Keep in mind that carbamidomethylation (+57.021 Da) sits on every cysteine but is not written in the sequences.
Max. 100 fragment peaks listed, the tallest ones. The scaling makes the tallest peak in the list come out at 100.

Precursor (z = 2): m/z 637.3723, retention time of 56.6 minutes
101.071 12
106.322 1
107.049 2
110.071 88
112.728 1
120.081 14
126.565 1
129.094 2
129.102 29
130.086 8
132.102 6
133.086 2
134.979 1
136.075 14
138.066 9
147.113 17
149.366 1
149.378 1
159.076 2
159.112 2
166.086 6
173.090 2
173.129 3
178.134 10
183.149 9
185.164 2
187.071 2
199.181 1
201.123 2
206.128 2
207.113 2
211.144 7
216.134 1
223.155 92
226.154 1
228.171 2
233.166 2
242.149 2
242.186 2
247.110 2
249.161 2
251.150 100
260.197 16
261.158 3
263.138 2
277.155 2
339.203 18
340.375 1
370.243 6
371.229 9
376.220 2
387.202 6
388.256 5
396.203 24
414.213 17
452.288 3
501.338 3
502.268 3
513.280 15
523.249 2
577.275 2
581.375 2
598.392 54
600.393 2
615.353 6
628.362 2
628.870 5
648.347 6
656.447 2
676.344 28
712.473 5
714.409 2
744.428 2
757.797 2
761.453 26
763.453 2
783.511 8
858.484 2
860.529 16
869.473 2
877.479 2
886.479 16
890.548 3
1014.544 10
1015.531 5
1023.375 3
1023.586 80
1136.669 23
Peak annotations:
- 101.07: Imm-Q
- 110.07: Imm-H
- 129.10: y1-H2O+
- 130.09: y1-NH3+
- 136.08: Imm-Y
- 147.11: y1+
- 183.15: internal-PL-CO
- 211.14: internal-PL
- 223.16: a2+
- 242.15: internal-LQ
- 242.19: y2-H2O+
- 249.16: internal-LY-CO
- 251.15: b2+
- 260.20: y2+
- 263.14: internal-YV
- 277.16: internal-LY
- 339.20: internal-PLQ
- 370.24: y3-H2O+
- 371.23: y3-NH3+
- 376.22: internal-LYV
- 387.20: b6++
- 388.26: y3+
- 396.20: b3-H2O+
- 414.21: b3+
- 452.29: internal-PLQL
- 501.34: y4+
- 502.27: internal-YPLQ
- 513.28: b4+
- 598.39: y5+
- 628.36: precursor-H2O++
- 648.35: a5+
- 676.34: b5+
- 744.43: y6-NH3+
- 761.45: y6+
- 858.48: a7+
- 860.53: y7+
- 886.48: b7+
- 1014.54: b8+
- 1023.59: y8+
- 1136.67: y9+
Putative peptide: HLYVYPLQLK
Posterior probability: 0.99
Chemical formula: C63H96N14O14 | Calculated mass: 1272.7230 Da | Mass error: +5.5 ppm | Cleavages seen: 9 of 9 | Taxon: Homo sapiens

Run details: Biological source: Homo sapiens. Conditions of this sample: strain: SUP-B15; material: cells; extract: HLA class I bound peptides (immunoprecipitation); method: Q Exactive. Fragment ions were generated by HCD.